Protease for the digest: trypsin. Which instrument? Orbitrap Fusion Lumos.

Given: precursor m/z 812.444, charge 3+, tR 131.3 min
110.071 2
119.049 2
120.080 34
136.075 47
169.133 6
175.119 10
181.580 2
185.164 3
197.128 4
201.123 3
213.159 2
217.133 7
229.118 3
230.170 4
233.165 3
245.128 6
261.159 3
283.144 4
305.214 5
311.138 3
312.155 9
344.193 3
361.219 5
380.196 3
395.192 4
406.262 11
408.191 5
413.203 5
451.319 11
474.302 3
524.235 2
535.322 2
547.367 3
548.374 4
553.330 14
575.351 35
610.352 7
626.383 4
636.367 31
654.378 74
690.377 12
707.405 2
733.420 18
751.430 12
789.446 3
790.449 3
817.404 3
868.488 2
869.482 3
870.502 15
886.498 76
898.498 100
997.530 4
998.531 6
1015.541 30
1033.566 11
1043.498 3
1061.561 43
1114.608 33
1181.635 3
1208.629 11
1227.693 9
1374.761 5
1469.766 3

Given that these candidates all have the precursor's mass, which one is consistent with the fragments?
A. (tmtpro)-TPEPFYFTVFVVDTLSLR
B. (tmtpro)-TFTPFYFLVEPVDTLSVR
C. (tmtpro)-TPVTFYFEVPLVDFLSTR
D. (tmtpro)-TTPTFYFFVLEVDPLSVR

(tmtpro)-TFTPFYFLVEPVDTLSVR, labeled B.

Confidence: 0.99
Annotation: 898.498 b5; 886.498 y8; 654.378 b3; 136.075 Y immonium; 1061.561 b6; 575.351 y5; 120.080 F immonium; 1114.608 y10; 636.367 b3-H2O; 1015.541 y9; 733.420 b4-H2O; 870.502 a5; 553.330 b2; 690.377 y6; 751.430 b4; 1033.566 a6; 1208.629 b7; 406.262 b1; 175.119 y1; 1227.693 y11; 312.155 internal PVD; 217.133 internal PF-CO; 245.128 internal PF; 169.133 internal PV-CO; 305.214 cleaved tag; 408.191 internal PFY; 1374.761 y12; 361.219 y3; 413.203 internal PVDT; 283.144 internal FY-CO; 626.383 a3; 997.530 y9-H2O; 197.128 internal PV; 233.165 internal FL-CO; 185.164 internal LV-CO; 261.159 internal FL; 311.138 internal FY; 344.193 y3-NH3; 201.123 internal LS; 229.118 internal VE; 474.302 y4; 789.446 y7; 535.322 b2-H2O; 213.159 internal LV; 868.488 y8-H2O